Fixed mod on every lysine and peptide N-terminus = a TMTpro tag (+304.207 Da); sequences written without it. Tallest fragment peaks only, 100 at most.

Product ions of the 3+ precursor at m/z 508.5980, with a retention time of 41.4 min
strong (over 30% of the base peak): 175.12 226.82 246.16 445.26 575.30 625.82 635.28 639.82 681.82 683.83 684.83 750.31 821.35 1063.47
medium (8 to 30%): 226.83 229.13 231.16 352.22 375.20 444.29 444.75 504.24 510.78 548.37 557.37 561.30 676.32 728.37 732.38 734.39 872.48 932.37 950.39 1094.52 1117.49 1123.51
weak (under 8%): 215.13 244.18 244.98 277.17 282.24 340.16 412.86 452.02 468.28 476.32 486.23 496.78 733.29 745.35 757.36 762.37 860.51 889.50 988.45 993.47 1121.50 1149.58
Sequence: RIEADMEEAR
Certainty: 99%
Other possibilities: nothing close
Chemical formula: C56[13C]7H107N17[15N]2O22S; Calculated monoisotopic mass: 1522.7734 Da; Precursor mass error: -0.8 ppm; Explained intensity: 52%; Bond coverage: 9 of 9; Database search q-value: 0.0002; Protein: Disulfide interchange protein (Bd0789, Q6MPQ8); Residues: 213-222; Taxon: Bdellovibrio bacteriovorus; Measured neutral mass: 1522.772 Da; Residues the ladder does not order: none
Fragment annotation: 175.12 = y1, 246.16 = y2, 375.20 = y3, 504.24 = y4, 635.28 = y5, 750.31 = y6, 821.35 = y7, 950.39 = y8, 1063.47 = y9, 231.16 = b1++, 352.22 = b3++, 889.50 = b5, 445.26 = b5++, 510.78 = b6++, 1149.58 = b7, 575.30 = b7++, 639.82 = b8++, 229.13 = y2-NH3, 486.23 = y4-H2O, 733.29 = y6-NH3, 932.37 = y8-H2O, 557.37 = b2-NH3, 872.48 = b5-NH3

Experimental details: The sample analysed here came from Bdellovibrio bacteriovorus HD100. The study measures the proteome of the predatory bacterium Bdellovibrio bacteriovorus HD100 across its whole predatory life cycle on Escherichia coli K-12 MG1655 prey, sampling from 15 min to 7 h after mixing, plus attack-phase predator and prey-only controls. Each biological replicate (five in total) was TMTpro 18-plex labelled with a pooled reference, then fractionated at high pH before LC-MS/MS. Recorded for this sample: strain: HD100 and K-12 MG1655; material: cell pellet; genotype: wild type; medium: Ca/HEPES buffer. Enzymatic digestion was performed using trypsin. Acquisition instrument: Orbitrap Fusion Lumos.